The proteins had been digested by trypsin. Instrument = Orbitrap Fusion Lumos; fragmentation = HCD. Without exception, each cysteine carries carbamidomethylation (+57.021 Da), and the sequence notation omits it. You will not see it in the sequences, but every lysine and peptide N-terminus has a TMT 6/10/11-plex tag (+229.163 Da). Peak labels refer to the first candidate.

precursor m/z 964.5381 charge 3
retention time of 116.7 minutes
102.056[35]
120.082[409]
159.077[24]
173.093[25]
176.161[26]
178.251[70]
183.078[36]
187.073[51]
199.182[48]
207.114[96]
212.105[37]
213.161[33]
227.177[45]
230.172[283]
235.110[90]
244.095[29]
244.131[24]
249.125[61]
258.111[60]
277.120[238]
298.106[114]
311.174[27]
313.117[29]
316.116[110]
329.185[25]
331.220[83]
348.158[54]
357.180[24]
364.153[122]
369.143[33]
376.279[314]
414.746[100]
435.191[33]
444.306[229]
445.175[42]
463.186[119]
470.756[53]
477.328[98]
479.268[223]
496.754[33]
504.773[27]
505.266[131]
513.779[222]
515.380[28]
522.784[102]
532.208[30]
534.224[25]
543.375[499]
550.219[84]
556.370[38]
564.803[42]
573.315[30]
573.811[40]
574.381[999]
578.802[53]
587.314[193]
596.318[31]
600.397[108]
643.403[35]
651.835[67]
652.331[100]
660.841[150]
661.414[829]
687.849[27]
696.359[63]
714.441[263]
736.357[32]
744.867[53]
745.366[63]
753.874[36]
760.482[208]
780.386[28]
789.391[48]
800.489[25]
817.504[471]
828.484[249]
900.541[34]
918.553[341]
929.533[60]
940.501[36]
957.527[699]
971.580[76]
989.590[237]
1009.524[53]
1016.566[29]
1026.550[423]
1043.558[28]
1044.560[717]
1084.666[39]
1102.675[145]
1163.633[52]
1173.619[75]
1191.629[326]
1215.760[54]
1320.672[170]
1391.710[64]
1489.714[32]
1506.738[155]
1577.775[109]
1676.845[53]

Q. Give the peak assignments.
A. 376.279: y1; 477.328: y2; 574.381: y3; 661.414: y4; 760.482: y5; 817.504: y6; 918.553: y7; 989.590: y8; 1102.675: y9; 1215.760: y10; 331.220: b1; 444.306: b2; 543.375: b3; 600.397: b4; 714.441: b5; 828.484: b6; 957.527: b7; 1044.560: b8; 1191.629: b9; 1320.672: b10; 1391.710: b11; 1506.738: b12; 1577.775: b13; 1676.845: b14; 556.370: y3-18; 643.403: y4-18; 900.541: y7-18; 971.580: y8-18; 1084.666: y9-18; 940.501: b7-17; 1026.550: b8-18; 1173.619: b9-18; 1489.714: b12-17; 515.380: a3; 800.489: a6; 929.533: a7; 1016.566: a8; 1163.633: a9; 159.077: int(TG); 173.093: int(AT); 187.073: int(AD); 199.182: int(IL-28); 207.114: int(SF-28); 213.161: int(LV); 227.177: int(IL); 235.110: int(SF); 244.095: int(NE); 244.131: int(GVS); 249.125: int(FE-28); 258.111: int(ADA); 277.120: int(FE); 298.106: int(EAD-18); 316.116: int(EAD); 329.185: int(ATGV); 348.158: int(FEA); 357.180: int(ADAV); 364.153: int(ESF); 435.191: int(SFEA); 463.186: int(FEAD); 102.056: imm E; 120.082: imm F; 230.172: tag ion

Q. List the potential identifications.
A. TLVGNNESFEADAVILATGVSPTK - firm, 99%

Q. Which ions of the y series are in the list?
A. y1, y2, y3, y4, y5, y6, y7, y8, y9 and y10.

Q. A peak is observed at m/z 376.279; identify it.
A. You are looking at y1 at m/z 376.279, which corresponds to the last residue (K), charge 1+.

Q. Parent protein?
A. Thioredoxin-disulfide reductase (Dhaf_2475, B8FU89), residues 98 to 121.